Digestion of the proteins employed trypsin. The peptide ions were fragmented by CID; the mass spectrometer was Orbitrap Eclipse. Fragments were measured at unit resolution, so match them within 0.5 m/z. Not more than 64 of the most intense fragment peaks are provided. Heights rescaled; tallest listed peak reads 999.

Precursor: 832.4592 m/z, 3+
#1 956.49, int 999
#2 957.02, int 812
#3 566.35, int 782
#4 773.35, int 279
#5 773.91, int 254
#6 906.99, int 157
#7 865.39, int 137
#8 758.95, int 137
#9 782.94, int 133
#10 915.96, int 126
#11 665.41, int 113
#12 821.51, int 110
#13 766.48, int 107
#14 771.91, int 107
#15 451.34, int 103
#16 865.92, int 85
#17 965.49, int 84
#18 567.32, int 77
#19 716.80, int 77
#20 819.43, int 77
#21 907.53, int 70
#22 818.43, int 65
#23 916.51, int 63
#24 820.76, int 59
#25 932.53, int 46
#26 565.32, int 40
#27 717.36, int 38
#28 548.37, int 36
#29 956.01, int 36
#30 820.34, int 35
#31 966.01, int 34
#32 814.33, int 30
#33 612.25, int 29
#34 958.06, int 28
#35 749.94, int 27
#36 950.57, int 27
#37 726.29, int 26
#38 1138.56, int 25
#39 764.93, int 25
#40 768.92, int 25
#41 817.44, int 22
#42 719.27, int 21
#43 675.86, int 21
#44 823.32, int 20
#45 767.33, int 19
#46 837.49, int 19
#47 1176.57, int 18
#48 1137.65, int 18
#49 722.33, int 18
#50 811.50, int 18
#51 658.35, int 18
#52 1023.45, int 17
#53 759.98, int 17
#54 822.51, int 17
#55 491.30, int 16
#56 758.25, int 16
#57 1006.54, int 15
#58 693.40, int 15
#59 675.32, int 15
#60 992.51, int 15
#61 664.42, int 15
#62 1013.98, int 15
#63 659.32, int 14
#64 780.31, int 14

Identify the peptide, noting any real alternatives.
[TMTpro]-WTTQPEEQQLLATVDK[TMTpro]
P(correct): 0.99
Close rivals: none

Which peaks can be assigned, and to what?
y1 +K[TMTpro]: 451.34
y2 +D: 566.35
y3 +V: 665.41
y4 +T: 766.48
y6 +LA: 950.57
b4: 821.51
b10(2+): 773.35
b12(2+) +LA: 865.39
b13(2+) +T: 915.96
b14(2+) +V: 965.49
y2-18: 548.37
y5-18: 819.43
y6-18: 932.53
b13-18(2+): 906.99
b14-18(2+): 956.49
y2 isotope: 567.32
y4 isotope: 767.33
y5-18 isotope: 820.34
b4 isotope: 822.51

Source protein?
Putative carboxypeptidase (KY5_7109, A0A291QKS6), residues 45 to 60.